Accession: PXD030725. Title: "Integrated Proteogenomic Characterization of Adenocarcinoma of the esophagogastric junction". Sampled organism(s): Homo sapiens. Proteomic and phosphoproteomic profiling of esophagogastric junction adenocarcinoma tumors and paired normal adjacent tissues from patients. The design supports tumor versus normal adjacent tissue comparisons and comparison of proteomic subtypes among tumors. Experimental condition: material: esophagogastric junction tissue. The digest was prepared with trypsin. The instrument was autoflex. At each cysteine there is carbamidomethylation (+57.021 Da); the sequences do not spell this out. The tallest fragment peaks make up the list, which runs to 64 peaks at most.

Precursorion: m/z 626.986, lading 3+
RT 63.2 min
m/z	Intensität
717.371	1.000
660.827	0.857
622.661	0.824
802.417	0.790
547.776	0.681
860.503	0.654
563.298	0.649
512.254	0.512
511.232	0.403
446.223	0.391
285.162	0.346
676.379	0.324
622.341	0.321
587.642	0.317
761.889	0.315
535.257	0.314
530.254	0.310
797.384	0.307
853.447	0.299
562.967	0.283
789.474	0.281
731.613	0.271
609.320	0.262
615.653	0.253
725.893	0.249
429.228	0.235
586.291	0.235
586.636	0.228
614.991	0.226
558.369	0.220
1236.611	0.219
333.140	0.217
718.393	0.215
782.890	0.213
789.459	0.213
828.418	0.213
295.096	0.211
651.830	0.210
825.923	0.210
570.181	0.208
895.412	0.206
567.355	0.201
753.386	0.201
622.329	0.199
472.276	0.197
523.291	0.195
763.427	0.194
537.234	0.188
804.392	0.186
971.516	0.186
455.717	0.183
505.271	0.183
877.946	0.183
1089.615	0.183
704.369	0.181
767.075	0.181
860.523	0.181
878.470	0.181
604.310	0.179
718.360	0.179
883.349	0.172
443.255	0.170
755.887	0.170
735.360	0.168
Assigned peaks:
  735.360 y7
  660.827 y12(2+)
  717.371 y13(2+) +L
  802.417 y15(2+) +GI
  333.140 b4
  446.223 b5 +I
  651.830 y12-18(2+)
Putative peptide: SSTGILSLTFHTDMAVAK, 0.90
Molecular formula: C82H135N21O27S
Calculated monoisotopic mass: 1877.9557 Da
Intensity explained: 19%
Bonds covered: 5 of 17
Neutral mass: 1877.936 Da
Stretches of unproven order: S1-T3, S7-H11, T12-K18